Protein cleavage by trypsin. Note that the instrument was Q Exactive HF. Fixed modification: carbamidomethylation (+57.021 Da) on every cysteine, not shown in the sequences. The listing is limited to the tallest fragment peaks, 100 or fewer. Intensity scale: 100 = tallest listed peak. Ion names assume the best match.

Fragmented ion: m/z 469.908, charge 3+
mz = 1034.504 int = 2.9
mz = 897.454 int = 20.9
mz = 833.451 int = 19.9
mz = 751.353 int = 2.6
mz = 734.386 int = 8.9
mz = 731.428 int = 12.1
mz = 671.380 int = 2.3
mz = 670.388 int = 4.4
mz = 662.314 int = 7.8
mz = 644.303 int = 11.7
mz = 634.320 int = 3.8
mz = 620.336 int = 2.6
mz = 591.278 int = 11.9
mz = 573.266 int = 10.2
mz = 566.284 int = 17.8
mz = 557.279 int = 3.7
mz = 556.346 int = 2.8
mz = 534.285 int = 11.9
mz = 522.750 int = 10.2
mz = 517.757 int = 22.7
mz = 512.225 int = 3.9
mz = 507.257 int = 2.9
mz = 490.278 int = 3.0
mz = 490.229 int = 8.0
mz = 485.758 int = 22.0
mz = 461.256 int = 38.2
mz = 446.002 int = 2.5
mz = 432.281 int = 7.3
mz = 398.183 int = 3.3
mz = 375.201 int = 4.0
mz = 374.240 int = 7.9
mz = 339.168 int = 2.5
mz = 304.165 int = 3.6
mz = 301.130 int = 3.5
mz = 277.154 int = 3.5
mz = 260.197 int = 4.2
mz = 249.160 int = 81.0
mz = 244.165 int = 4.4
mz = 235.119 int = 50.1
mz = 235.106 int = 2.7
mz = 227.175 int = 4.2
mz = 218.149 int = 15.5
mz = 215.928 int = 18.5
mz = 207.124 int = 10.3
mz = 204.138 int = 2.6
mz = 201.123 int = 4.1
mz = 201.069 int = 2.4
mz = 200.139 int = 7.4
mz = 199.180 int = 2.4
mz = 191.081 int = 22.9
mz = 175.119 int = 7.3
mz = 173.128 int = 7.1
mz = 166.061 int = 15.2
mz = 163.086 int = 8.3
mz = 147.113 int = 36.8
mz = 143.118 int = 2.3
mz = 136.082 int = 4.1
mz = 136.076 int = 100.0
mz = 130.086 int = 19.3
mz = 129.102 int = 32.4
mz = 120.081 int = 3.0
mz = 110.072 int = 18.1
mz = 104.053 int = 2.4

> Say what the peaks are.
147.11 y1
218.15 y2
374.24 y4
734.39 y7
897.45 y8
1034.50 y9
517.76 y9++
566.28 y10++
277.15 b2
129.10 y1-H2O
130.09 y1-NH3
200.14 y2-H2O
201.12 y2-NH3
556.35 y6-CH4SO
670.39 y7-CH4SO
833.45 y8-CH4SO
485.76 y9-CH4SO++
534.29 y10-CH4SO++
249.16 a2
207.12 int(PH-CO)
235.12 int(PH)
301.13 int(HY)
398.18 int(PHY)
512.23 int(PHYN)
104.05 imm M
110.07 imm H
136.08 imm Y

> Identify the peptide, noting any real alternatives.
YIPHYNVM(ox)GVAK, high

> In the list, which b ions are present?
b2.